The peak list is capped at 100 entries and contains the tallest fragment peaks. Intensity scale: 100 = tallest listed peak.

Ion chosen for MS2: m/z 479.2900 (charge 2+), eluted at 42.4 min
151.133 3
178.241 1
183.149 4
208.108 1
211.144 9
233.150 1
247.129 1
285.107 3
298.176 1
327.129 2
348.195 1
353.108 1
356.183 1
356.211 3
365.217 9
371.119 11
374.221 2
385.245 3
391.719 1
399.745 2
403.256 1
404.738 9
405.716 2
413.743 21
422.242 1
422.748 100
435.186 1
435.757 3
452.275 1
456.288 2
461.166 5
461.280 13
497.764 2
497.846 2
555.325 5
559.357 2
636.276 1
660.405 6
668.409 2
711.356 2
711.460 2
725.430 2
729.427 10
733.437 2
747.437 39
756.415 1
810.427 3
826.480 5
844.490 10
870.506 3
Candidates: {"LPSTRLGTL": 0.99}
Modified residues: none | Molecular formula: C42H76N12O13 | Precursor error: -0.0 ppm | Bonds covered: 8 of 8 | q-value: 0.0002 | Protein match: Staphylococcal nuclease domain-containing protein 1 (SND1, Q7KZF4) | Location: 772-780 | Species: Homo sapiens | Observed mass: 956.565 Da | Residues the ladder does not order: none
Peak labels:
183.149 a_2
211.144 b_2
233.150 y_2
298.176 b_3
365.217 y_7-H2O^2
374.221 y_7^2
385.245 y_4-H2O
403.256 y_4
404.738 b_8-H2O^2
413.743 b_8^2
422.748 y_8^2
555.325 b_5
559.357 y_5
660.405 y_6
668.409 b_6
725.430 b_7
729.427 y_7-H2O
747.437 y_7
826.480 b_8
844.490 y_8

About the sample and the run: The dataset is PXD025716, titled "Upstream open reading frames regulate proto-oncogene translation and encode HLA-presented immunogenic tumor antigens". Sample species: Homo sapiens. Protease treatment was omitted before the peptides were measured. Fragmentation was carried out by CID.